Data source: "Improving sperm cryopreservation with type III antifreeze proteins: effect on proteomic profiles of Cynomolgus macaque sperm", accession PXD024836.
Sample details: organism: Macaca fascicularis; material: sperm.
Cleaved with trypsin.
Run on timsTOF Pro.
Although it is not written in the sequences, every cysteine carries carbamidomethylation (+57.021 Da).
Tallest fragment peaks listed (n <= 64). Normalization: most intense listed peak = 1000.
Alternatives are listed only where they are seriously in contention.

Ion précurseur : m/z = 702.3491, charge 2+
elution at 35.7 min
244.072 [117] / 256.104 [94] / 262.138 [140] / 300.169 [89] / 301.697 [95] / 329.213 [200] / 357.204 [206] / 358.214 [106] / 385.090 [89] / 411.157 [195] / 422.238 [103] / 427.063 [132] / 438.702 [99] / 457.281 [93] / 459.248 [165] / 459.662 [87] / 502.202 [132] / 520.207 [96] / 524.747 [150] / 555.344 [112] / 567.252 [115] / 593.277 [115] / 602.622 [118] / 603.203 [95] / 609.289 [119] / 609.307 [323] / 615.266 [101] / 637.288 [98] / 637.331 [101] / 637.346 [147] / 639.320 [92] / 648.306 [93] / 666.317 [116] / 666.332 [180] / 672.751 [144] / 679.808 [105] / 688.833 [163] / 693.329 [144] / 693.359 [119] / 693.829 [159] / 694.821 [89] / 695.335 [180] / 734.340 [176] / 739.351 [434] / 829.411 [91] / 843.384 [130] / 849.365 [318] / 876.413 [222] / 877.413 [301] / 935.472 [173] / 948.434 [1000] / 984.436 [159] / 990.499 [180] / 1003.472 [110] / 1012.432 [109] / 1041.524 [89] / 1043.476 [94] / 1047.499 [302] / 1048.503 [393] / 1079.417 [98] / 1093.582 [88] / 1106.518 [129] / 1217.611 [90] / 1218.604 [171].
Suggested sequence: WLDLHSNYIDK, 99%
Error: -3.2 ppm; Explained intensity: 17%; Neutral mass: 1402.684 Da; Stretches of unproven order: D3-L4, S6-I9, D10-K11
Identified fragments: y2 (262.138) | b2 (300.169) | y3-H2O (357.204) | y10++ (609.307) | parent-NH3++ (693.829) | y6 (739.351) | y7 (876.413) | b8-NH3 (1012.432) | y10 (1217.611)